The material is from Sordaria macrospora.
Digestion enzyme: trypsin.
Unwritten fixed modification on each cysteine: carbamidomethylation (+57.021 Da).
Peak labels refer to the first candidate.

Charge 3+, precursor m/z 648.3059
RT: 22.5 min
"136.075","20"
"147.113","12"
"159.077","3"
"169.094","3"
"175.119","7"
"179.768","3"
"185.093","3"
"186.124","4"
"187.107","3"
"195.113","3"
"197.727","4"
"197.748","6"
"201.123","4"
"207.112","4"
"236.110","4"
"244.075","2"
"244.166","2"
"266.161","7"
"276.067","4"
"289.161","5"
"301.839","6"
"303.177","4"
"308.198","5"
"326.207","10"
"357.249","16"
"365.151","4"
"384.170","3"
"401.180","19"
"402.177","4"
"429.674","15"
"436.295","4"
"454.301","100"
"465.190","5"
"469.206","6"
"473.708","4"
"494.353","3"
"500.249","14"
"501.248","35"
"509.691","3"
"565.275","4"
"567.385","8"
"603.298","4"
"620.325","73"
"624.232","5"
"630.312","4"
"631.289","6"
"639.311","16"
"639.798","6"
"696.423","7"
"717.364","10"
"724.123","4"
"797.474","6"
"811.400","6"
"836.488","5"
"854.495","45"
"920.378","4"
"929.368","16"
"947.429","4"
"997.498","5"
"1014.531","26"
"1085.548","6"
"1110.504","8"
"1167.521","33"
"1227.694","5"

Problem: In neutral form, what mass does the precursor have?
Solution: Taking the proton mass 1.00728 off the m/z and then multiplying by 3 gives 1941.896 Da.

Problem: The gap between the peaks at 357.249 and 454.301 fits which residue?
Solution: Measured gap 97.052 versus residue mass 97.053: a match to proline (P).

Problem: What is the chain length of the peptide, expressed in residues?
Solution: 17 amino acid residues.

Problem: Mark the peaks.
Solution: 147.113 y1 +K | 357.249 y3 +PL | 454.301 y4 +P | 567.385 y5 +L | 696.423 y6 +E | 797.474 y7 +T | 854.495 y8 +G | 1014.531 y9 +C | 1085.548 y10 +A | 266.161 b2 +HK | 429.674 b7++ | 929.368 b8 +A | 465.190 b8++ | 624.232 b11++ +CGT | 836.488 y8-H2O | 997.498 y9-NH3 | 565.275 b5-H2O | 159.077 GT internal | 195.113 PP internal | 308.198 LPP internal

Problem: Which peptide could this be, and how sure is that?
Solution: HKESTCDACGTELPPLK (confidence 99%)

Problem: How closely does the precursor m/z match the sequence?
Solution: Using the theoretical m/z of 648.3048, one obtains an error of +1.8 ppm.